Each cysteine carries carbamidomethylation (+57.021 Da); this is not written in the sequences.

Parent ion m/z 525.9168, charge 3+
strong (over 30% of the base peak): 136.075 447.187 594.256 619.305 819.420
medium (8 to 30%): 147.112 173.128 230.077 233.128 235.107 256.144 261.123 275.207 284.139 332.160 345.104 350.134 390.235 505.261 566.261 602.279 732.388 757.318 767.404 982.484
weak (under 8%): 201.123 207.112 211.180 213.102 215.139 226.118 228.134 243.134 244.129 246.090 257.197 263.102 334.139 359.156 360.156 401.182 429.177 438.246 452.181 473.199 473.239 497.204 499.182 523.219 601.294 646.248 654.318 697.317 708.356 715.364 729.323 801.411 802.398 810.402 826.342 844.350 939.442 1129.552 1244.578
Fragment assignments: y1 147.112 | y2 275.207 | y3 390.235 | y4 505.261 | y5 619.305 | y6 732.388 | y7 819.420 | y8 982.484 | y9 1129.552 | y10 1244.578 | b2 261.123 | b3 332.160 | b4 447.187 | b5 594.256 | b6 757.318 | b7 844.350 | y2-H2O 257.197 | y4-H2O++ 244.129 | y5-H2O 601.294 | y5-NH3 602.279 | y6-NH3 715.364 | y7-H2O 801.411 | y7-NH3 802.398 | b4-H2O 429.177 | b7-H2O 826.342 | a2 233.128 | a5 566.261 | a6 729.323 | int(SI-CO) 173.128 | int(SI) 201.123 | int(YA-CO) 207.112 | int(IN) 228.134 | int(ND) 230.077 | int(YA) 235.107 | int(DF) 263.102 | int(ADF) 334.139 | int(NDD) 345.104 | int(YAD) 350.134 | int(DDK) 359.156 | int(NDDK) 473.199 | int(YADF) 497.204 | immonium Y 136.075
Putative peptide: PYADFYSINDDKK, 99%
Modified residues: none; Elemental formula: C72H102N16O24; Mass error: +2.1 ppm; Cleavages seen: 11 of 12; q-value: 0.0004; Taxon: Flavobacterium johnsoniae; Precursor neutral mass: 1574.729 Da; Cleavage: one end was not made by the enzyme; Order taken from the database: P1-Y2

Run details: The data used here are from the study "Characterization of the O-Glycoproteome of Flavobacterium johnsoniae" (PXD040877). The biological source of the sample is Flavobacterium johnsoniae UW101. Digestion enzyme: trypsin. Mass spectrometer used: Orbitrap Fusion Lumos.